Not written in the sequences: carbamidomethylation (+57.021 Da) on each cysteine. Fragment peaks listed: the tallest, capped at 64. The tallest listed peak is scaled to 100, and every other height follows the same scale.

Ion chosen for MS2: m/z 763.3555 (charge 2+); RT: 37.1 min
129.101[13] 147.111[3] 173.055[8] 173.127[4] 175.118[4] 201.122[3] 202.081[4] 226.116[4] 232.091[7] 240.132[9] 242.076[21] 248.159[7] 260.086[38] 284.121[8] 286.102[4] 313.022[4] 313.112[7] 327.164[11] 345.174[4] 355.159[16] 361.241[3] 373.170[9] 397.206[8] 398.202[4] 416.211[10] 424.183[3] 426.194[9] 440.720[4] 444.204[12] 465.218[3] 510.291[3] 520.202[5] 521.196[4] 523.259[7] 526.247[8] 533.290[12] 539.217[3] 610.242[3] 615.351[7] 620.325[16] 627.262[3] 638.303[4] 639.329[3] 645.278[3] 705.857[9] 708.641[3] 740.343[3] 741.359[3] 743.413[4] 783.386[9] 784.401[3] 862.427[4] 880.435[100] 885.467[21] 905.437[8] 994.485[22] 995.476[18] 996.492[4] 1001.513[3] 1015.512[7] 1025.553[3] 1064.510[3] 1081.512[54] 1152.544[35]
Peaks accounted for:
- y1 +K, 147.111
- y2 +T, 248.159
- y3 +L, 361.241
- y5 +GD, 533.290
- y6 +S, 620.325
- y7 +Y, 783.386
- y8 +P, 880.435
- y8²⁺, 440.720
- y9 +N, 994.485
- y10 +S, 1081.512
- y11 +A, 1152.544
- b2 +DG, 173.055
- b3 +S, 260.086
- b4 +L, 373.170
- b5 +A, 444.204
- b7 +SN, 645.278
- y1-H2O, 129.101
- y8-H2O, 862.427
- b3-H2O, 242.076
- b4-H2O, 355.159
- b5-H2O, 426.194
- b7-H2O, 627.262
- a3, 232.091
- a4, 345.174
- a5, 416.211
- internal SL-CO, 173.127
- internal SL, 201.122
- internal SN, 202.081
- internal PYSGD, 520.202
Interpretation: DGSLASNPYSGDLTK via the M+1 peak
Confidence: fairly high, 90%
Runners-up: none found
Molecular formula: C64H101N17O26
Calculated mass: 1523.7104 Da
Matched intensity: 68%
Neutral mass: 1524.696 Da (M+1 peak)
Order taken from the database: D1-G2, G11-D12

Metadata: This one is from Homo sapiens. The protease used was trypsin. MS2 fragmentation method: HCD.